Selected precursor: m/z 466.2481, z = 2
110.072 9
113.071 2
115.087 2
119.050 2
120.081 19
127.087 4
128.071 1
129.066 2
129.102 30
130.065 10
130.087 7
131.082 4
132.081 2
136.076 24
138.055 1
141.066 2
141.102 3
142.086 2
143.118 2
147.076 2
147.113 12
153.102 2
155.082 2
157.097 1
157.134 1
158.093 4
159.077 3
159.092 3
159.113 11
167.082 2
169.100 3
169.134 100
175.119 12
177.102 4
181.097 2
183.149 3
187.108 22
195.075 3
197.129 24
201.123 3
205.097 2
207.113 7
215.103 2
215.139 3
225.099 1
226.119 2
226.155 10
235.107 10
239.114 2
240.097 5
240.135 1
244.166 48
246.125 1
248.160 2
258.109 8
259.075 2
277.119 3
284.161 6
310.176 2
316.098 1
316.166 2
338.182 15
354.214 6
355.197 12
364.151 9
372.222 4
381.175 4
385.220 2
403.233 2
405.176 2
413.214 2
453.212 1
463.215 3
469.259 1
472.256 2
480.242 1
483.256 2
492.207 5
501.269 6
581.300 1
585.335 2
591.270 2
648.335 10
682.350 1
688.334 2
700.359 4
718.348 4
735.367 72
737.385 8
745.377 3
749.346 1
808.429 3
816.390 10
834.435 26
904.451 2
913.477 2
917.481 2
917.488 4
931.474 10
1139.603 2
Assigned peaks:
147.113,y1 +K
244.166,y2 +P
372.222,y3 +Q
501.269,y4 +E
648.335,y5 +F
735.367,y6 +S
834.435,y7 +V
197.129,b2 +PV
284.161,b3 +S
688.334,b6 +FEQ
129.102,y1-H2O
130.087,y1-NH3
226.155,y2-H2O
354.214,y3-H2O
355.197,y3-NH3
483.256,y4-H2O
718.348,y6-NH3
413.214,b4-H2O
169.134,a2
159.113,internal-VS-CO
187.108,internal-VS
207.113,internal-SF-CO
226.119,internal-QP
235.107,internal-SF
240.097,internal-EQ-H2O
258.109,internal-EQ
277.119,internal-FE
364.151,internal-SFE
405.176,internal-FEQ
492.207,internal-SFEQ
120.081,imm F
Sequence: PVSFEQPK
Assignment confidence: firm
PTMs: none; Formula: C43H66N10O13; Theoretical neutral mass: 930.4811 Da; Precursor error: +0.6 ppm; Share of listed intensity explained: 67%; Cleavages seen: 7 of 7; Protein: Ribulose bisphosphate carboxylase/oxygenase activase, chloroplastic (LOC100836073, I1IJ15); Cleavage: one end was not made by the enzyme; Residues whose order the peaks leave open: none

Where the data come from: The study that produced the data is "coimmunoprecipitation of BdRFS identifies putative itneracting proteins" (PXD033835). Sample species: Brachypodium distachyon. Sample conditions: material: leaf; health: healthy; extract: co-immunoprecipitation eluate, in-gel trypsin digest. Digest: trypsin. Run on Q Exactive HF. Note that fragments of known charge are reported as if singly charged.